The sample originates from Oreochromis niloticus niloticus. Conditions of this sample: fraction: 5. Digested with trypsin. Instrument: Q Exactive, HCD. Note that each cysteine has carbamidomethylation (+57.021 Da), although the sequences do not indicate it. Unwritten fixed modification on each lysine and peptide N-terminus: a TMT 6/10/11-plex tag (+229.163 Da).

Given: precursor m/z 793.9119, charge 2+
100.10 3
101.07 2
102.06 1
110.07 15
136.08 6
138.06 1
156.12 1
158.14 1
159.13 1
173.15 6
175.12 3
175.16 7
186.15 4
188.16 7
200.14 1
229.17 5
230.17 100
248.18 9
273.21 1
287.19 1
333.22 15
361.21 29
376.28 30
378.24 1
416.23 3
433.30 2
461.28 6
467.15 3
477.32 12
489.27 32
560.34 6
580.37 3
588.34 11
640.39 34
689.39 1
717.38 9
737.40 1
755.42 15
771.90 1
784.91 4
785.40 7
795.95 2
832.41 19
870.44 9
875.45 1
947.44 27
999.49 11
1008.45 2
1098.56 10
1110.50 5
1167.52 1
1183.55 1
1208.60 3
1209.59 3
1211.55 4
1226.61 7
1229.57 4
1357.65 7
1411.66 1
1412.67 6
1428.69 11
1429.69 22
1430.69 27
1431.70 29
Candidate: MQVEDDYTK 99%
Modified residues: only the fixed ones | Calculated mass: 1585.8064 Da | Mass error: +1.8 ppm | Matched intensity: 68% | Backbone bonds with an ion: 8 of 8 | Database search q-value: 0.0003 | Observed mass: 1585.809 Da | Order taken from the database: none
Explained peaks:
230.17	whole tag
640.39	y3
489.27	b2
376.28	y1
361.21	b1
947.44	b6
832.41	b5
755.42	y4
333.22	a1
477.32	y2
999.49	y6
588.34	b3
1098.56	y7
870.44	y5
717.38	b4
785.40	precursor-NH3++
1226.61	y8
560.34	a3
136.08	immonium Y
461.28	a2
1110.50	b7
784.91	precursor-H2O++
1211.55	b8
1209.59	y8-NH3
1208.60	y8-H2O
101.07	immonium Q
102.06	immonium E
1183.55	a8
689.39	a4
737.40	y4-H2O